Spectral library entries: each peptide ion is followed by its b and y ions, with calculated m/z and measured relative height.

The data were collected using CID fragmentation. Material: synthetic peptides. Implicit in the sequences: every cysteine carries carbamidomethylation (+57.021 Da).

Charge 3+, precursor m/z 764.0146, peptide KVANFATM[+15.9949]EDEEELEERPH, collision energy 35
228.171=1 "b_2"
253.130=10 "y_2"
269.640=6 "y_4++"
299.208=3 "b_3"
316.182=1 "b_6++"
334.162=2 "y_5++"
390.704=15 "y_6++"
409.231=19 "y_3"
413.251=3 "b_4"
440.223=1 "b_8++"
455.225=6 "y_7++"
504.745=4 "b_9++"
519.746=5 "y_8++"
538.273=57 "y_4"
560.319=14 "b_5"
562.258=8 "b_10++"
584.267=13 "y_9++"
626.779=7 "b_11++"
631.356=16 "b_6"
641.781=7 "y_10++"
667.316=89 "y_5"
691.301=16 "b_12++"
706.302=12 "y_11++"
732.404=28 "b_7"
755.822=21 "b_13++"
779.820=6 "y_12++"
780.400=54 "y_6"
812.364=9 "b_14++"
830.344=22 "y_13++"
865.862=39 "y_14++"
876.885=10 "b_15++"
879.439=9 "b_8"
909.442=33 "y_7"
939.397=26 "y_15++"
941.407=9 "b_16++"
996.418=13 "y_16++"
1008.482=12 "b_9"
1019.457=100 "b_17++"
1031.937=81 "y_17++"
1038.485=19 "y_8"
1067.984=26 "b_18++"
1081.471=67 "y_18++"
1123.509=16 "b_10"
1167.528=7 "y_9"
1252.551=9 "b_11"
1282.555=6 "y_10"
1381.594=5 "b_12"
1411.597=2 "y_11"
1510.637=8 "b_13"
1558.633=1 "y_12"
1623.721=2 "b_14"
1659.680=1 "y_13"
1730.717=1 "y_14"
1752.763=1 "b_15"
1881.806=1 "b_16"

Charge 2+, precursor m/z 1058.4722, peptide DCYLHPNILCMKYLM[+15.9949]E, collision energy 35
295.096=1 "y_2"
408.180=4 "y_3"
439.128=15 "b_3"
507.229=2 "b_8++"
552.212=11 "b_4"
552.250=11 "y_8++"
563.771=1 "b_9++"
571.243=7 "y_4"
608.792=1 "y_9++"
643.786=2 "b_10++"
665.814=1 "y_10++"
689.271=57 "b_5"
699.338=10 "y_5"
709.307=2 "b_11++"
714.340=3 "y_11++"
782.870=16 "y_12++"
786.324=2 "b_6"
830.379=11 "y_6"
839.412=5 "y_13++"
854.886=30 "b_13++"
900.367=6 "b_7"
911.428=38 "b_14++"
984.946=25 "b_15++"
990.409=15 "y_7"
1013.451=28 "b_8"
1103.493=13 "y_8"
1126.535=28 "b_9"
1216.577=10 "y_9"
1286.566=12 "b_10"
1330.620=4 "y_10"
1417.606=28 "b_11"
1427.673=100 "y_11"
1545.701=23 "b_12"
1564.732=14 "y_12"
1677.816=1 "y_13"
1708.764=3 "b_13"
1821.849=6 "b_14"
1840.879=1 "y_14"
1968.884=1 "b_15"

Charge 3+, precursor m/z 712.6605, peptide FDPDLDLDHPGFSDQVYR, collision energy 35
219.129=1 "y_3++"
263.103=9 "b_2"
338.182=1 "y_2"
340.672=1 "y_5++"
360.155=1 "b_3"
384.188=1 "y_6++"
437.251=1 "y_3"
475.182=1 "b_4"
486.233=1 "y_8++"
534.735=4 "b_9++"
534.759=4 "y_9++"
565.309=2 "y_4"
583.262=1 "b_10++"
588.266=3 "b_5"
603.289=3 "y_10++"
611.772=1 "b_11++"
660.802=2 "y_11++"
680.336=2 "y_5"
685.307=4 "b_12++"
703.293=15 "b_6"
717.344=1 "y_12++"
767.368=1 "y_6"
786.336=1 "b_14++"
816.377=1 "b_7"
831.400=6 "y_14++"
850.365=1 "b_15++"
888.913=5 "y_15++"
914.437=1 "y_7"
931.404=1 "b_8"
937.439=100 "y_16++"
971.458=1 "y_8"
981.431=1 "b_17++"
994.953=4 "y_17++"
1068.463=2 "b_9"
1068.511=2 "y_9"
1165.516=1 "b_10"
1205.570=1 "y_10"
1222.537=1 "b_11"
1320.597=1 "y_11"

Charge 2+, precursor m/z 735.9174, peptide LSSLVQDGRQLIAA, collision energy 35
274.176=4 "y_3"
288.155=1 "b_3"
387.260=4 "y_4"
401.239=2 "b_4"
422.238=1 "y_8++"
486.267=1 "y_9++"
500.308=10 "b_5"
515.319=5 "y_5"
542.791=7 "b_10++"
592.343=6 "y_11++"
599.333=36 "b_11++"
628.366=18 "b_6"
635.859=21 "y_12++"
655.875=84 "b_12++"
671.420=14 "y_6"
679.375=9 "y_13++"
691.394=100 "b_13++"
728.441=12 "y_7"
743.393=2 "b_7"
800.415=4 "b_8"
843.468=23 "y_8"
956.516=7 "b_9"
971.527=23 "y_9"
1070.595=6 "y_10"
1084.575=3 "b_10"
1183.679=2 "y_11"
1197.659=9 "b_11"
1270.711=1 "y_12"
1310.743=4 "b_12"

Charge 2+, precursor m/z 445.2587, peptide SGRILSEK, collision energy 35
145.061=1 "b_2"
147.113=20 "y_1"
264.169=1 "b_5++"
276.155=6 "y_2"
295.181=1 "y_5++"
301.162=6 "b_3"
307.685=1 "b_6++"
363.187=25 "y_3"
372.206=4 "b_7++"
373.232=3 "y_6++"
401.743=14 "y_7++"
414.246=4 "b_4"
476.271=5 "y_4"
527.330=35 "b_5"
589.356=6 "y_5"
614.362=20 "b_6"
743.405=100 "b_7"
745.457=2 "y_6"
802.478=4 "y_7"

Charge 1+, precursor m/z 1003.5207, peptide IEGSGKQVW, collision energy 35
300.155=1 "b_3"
387.187=1 "b_4"
432.224=1 "y_3"
444.209=2 "b_5"
560.319=3 "y_4"
572.304=15 "b_6"
617.341=4 "y_5"
700.362=28 "b_7"
704.373=3 "y_6"
761.394=24 "y_7"
799.431=100 "b_8"
890.437=2 "y_8"